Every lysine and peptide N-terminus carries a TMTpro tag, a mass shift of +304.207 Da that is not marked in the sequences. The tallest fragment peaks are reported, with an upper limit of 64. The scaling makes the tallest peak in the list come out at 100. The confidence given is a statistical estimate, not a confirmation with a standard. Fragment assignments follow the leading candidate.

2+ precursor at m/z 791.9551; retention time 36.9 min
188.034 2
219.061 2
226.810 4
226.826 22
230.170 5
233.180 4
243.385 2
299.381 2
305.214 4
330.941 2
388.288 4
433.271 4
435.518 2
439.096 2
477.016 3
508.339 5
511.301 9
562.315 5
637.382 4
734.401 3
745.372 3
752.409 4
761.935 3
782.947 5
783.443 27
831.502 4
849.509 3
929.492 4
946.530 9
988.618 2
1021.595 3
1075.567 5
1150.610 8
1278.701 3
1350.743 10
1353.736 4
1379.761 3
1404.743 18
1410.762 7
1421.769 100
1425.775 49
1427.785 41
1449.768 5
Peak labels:
- 508.339: y2 +GK
- 637.382: y3 +E
- 752.409: y4 +D
- 1021.595: y6 +LR
- 511.301: y6++
- 433.271: b1 +Q
- 562.315: b2 +E
- 831.502: b4 +LR
- 946.530: b5 +D
- 1075.567: b6 +E
- 734.401: y4-H2O
- 929.492: b5-NH3
- 782.947: precursor-H2O++
- 783.443: precursor-NH3++
- 305.214: whole tag
Rank 1: QELRDEGK, probability 99%
Modified residues: only the fixed ones
Precursor error: -1.0 ppm
Backbone bonds with an ion: 5 of 7

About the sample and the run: Digestion of the proteins employed trypsin. The instrument in this experiment was Orbitrap Fusion Lumos.